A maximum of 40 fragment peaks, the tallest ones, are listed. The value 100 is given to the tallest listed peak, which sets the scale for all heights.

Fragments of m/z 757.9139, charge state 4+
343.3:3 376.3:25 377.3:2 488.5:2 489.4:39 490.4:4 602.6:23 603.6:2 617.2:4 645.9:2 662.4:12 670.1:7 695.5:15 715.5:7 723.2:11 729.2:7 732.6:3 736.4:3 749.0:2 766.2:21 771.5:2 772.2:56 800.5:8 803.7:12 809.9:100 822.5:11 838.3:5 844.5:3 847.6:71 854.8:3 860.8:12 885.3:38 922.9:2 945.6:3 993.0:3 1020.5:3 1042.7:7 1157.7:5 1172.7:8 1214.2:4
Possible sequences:
#1 [TMT6plex]-GGLVPLHNAC[Carbamidomethyl]SYGHYEVTELLLK[TMT6plex], 90%
Mods: a TMT 6/10/11-plex tag on the N-terminus, carbamidomethylation on C10 and a TMT 6/10/11-plex tag on K23; Molecular formula: C132[13C]8H220N32[15N]2O38S; Theoretical neutral mass: 3027.6258 Da; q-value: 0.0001; Source protein: Poly [ADP-ribose] polymerase tankyrase-1 (TNKS, O95271); Location: 401-423; Protein's organism: Homo sapiens; Precursor neutral mass: 3027.626 Da; Order not fixed by the main ion series: G1-S11, G13-E16
Fragment matches: 376.3 is y1 | 489.4 is y2 | 602.6 is y3 | 715.5 is y4 | 844.5 is y5 | 945.6 is y6 | 766.2 is y11++ | 847.6 is y12++ | 993.0 is b16++ | 662.4 is b16+++ | 1042.7 is b17++ | 695.5 is b17+++ | 1157.7 is b19++ | 772.2 is b19+++ | 1214.2 is b20++ | 809.9 is b20+++ | 885.3 is b22+++ | 723.2 is b18-H2O+++ | 377.3 is y1 iso1 | 490.4 is y2 iso1 | 603.6 is y3 iso1

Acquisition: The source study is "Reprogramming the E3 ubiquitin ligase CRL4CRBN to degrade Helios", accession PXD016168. The sample derives from Homo sapiens. The sample: run type: fraction series; strain: Jurkat; material: cells; health: T-cell acute lymphoblastic leukemia cell line; time: 4 hours; tmt channels: vehicle (DMSO) x3, ALV1 1 µM, ALV2 1 µM; fraction: 6. Enzyme used for proteolysis: trypsin. The instrument in this experiment was Orbitrap Fusion Lumos; ions were fragmented by CID. Fragment tolerance: 0.5 m/z.